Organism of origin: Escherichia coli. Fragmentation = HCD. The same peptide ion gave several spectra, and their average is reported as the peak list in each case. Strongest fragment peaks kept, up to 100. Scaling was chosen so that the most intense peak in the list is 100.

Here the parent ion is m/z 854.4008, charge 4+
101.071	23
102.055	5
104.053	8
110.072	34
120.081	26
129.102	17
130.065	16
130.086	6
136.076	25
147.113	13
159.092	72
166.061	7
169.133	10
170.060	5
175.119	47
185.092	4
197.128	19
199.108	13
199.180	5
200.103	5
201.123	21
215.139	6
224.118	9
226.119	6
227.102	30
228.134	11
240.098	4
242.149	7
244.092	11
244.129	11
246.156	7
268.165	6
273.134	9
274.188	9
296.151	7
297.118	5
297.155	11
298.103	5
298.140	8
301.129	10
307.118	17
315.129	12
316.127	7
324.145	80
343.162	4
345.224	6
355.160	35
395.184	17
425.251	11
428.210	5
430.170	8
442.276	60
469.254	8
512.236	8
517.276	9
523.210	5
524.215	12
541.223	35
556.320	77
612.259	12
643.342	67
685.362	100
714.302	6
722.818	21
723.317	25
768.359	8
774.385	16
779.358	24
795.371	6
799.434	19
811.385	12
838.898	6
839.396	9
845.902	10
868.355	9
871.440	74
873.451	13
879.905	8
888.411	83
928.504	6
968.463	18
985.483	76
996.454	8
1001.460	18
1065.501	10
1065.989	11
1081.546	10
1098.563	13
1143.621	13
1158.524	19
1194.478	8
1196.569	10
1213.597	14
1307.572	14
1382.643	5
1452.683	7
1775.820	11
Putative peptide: WHAESEQYYLHLFAPEQ[Deamidated]ADLNWENPAVR
Match probability: 99%
PTMs: deamidation on Q17
Chemical formula: C157H216N40O47
Monoisotopic mass: 3413.5742 Da
Protein: Trehalose-6-phosphate hydrolase (treC, P28904)
Residues: 152-179
Stretches of unproven order: W1-H2, E4-Q7, F13-A14, P15-E16
Fragment ions:
101.071 → immonium Q
102.055 → immonium E
110.072 → immonium H
120.081 → immonium F
136.076 → immonium Y
159.092 → immonium W
175.119 → y1
199.108 → PE-CO internal
227.102 → PE internal
228.134 → LN internal
244.092 → EN internal
268.165 → PAV internal
273.134 → NW-CO internal
274.188 → y2
296.151 → a2
298.140 → APE internal
301.129 → NW internal
316.127 → WE internal
324.145 → b2
343.162 → DLN internal
345.224 → y3
395.184 → b3
425.251 → y4-NH3
430.170 → NWE internal
442.276 → y4
469.254 → HLFA internal
556.320 → y5
685.362 → y6
714.302 → b11-NH3++
722.818 → b11++
723.317 → b11++ isotope
779.358 → b12++
811.385 → y14-H2O++
868.355 → b7
871.440 → y7
879.905 → b14-NH3++
888.411 → b14++
968.463 → y8-NH3
985.483 → y8
1001.460 → b16++
1065.989 → b17++
1081.546 → y9-NH3
1098.563 → y9
1194.478 → b9
1196.569 → y10-NH3
1213.597 → y10
1307.572 → b10
1775.820 → b14